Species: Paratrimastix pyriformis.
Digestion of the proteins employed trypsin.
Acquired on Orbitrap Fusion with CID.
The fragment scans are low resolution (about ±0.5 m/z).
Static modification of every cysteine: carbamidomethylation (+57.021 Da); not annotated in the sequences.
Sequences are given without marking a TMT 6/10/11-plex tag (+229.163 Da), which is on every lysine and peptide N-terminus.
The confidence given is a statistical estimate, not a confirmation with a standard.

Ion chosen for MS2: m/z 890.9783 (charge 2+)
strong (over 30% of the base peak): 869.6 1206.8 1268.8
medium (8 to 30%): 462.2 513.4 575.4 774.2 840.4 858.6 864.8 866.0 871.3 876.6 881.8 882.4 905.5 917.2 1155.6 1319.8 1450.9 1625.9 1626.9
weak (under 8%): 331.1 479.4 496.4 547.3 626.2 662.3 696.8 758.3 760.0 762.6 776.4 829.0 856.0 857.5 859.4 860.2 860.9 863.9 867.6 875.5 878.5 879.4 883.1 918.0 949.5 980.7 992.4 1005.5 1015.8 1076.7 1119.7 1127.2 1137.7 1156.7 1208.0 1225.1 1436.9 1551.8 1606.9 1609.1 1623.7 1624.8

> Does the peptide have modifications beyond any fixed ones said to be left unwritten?
None to report.

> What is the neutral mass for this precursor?
Taking the proton mass 1.00728 off the m/z and then multiplying by 2 gives 1779.942 Da.

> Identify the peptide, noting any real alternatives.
{"TMISNESYIPAAVR": "99%"}

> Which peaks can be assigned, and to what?
331.1 = b1+; 462.2 = b2+; 496.4 = y5-NH3+; 513.4 = y5+; 547.3 = a3+; 575.4 = b3+; 662.3 = b4+; 776.4 = b5+; 858.6 = y8-H2O+; 876.6 = y8+; 881.8 = precursor-H2O++; 905.5 = b6+; 992.4 = b7+; 1005.5 = y9+; 1119.7 = y10+; 1137.7 = b8-H2O+; 1155.6 = b8+; 1156.7 = b8+ M+1; 1206.8 = y11+; 1268.8 = b9+; 1319.8 = y12+; 1436.9 = b11+; 1450.9 = y13+; 1606.9 = b13+

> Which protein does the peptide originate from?
Choline-binding surface protein A (PAPYR_7693, A0ABQ8UF18), residues 221 to 234 (shared; other genes: 1).